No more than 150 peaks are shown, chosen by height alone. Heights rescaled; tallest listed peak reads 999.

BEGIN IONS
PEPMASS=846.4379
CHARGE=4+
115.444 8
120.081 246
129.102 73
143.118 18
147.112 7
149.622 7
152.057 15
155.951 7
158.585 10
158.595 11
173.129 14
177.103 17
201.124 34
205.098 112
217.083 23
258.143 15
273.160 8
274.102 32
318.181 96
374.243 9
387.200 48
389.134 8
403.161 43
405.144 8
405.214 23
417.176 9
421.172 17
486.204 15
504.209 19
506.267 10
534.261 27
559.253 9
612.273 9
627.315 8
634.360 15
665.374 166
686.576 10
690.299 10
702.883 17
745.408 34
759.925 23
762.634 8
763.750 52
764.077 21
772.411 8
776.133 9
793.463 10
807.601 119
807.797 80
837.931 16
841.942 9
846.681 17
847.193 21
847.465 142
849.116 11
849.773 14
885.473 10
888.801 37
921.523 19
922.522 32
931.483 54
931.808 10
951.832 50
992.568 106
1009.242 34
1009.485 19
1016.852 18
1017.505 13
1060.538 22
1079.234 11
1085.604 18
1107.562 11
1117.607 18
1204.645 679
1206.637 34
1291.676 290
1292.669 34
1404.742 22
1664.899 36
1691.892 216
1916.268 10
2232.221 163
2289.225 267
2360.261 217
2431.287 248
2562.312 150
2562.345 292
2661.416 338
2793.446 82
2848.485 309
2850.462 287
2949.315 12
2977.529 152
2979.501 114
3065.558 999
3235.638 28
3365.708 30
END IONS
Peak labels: 147.112 y1 +K, 374.243 y3 +QV, 665.374 y6 +PGH, 793.463 y7 +K, 921.523 y9 +GA, 992.568 y10 +A, 1204.645 y12 +PD, 1291.676 y13 +S, 1404.742 y14 +L, 702.883 y14^2, 1664.899 y16 +FL, 2232.221 y22, 2289.225 y23 +G, 763.750 y23^3, 2360.261 y24 +A, 2431.287 y25 +A, 2562.345 y26 +M, 2661.416 y27 +V, 931.483 y28^3 +M, 3065.558 y31 +SEG, 3235.638 y33 +GI, 1079.234 y33^3, 205.098 b2 +FG, 318.181 b3 +I, 405.214 b4 +S, 534.261 b5 +E, 129.102 y1-18, 387.200 b4-18, 177.103 a2, 841.942 prec-18^4, 173.129 int IS-28, 201.124 int IS, 217.083 int SE, 258.143 int GIS, 274.102 int SEG, 405.144 int SEGM, 120.081 imm F, 764.077 y23^3 13C, 1292.669 y13 13C
Likeliest peptide: FGISEGMVMAAGPGGKDIFLLSPDAGAKPGHQVK - 99%
Modified residues: none | Molecular formula: C151H240N40O44S2 | Monoisotopic mass: 3381.7214 Da | Precursor mass error: +0.3 ppm | Explained intensity: 66% | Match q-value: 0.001 | Protein: Methionine--tRNA ligase (metG, Q8X7E7) | Species: Escherichia coli

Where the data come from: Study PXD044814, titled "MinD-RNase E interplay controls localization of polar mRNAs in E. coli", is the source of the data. The sample was prepared from Escherichia coli. Conditions of this sample: strain: chi1488 (minicell-producing); material: minicells (cell poles); extract: anti-GFP pull-down of MS2-GFP-bound RNA, on-bead tryptic digest. The digest was prepared with trypsin. Mass spectrometer used: Q Exactive Plus. The peak lists were processed by MaxQuant, which moves fragments of known charge to their 1+ m/z.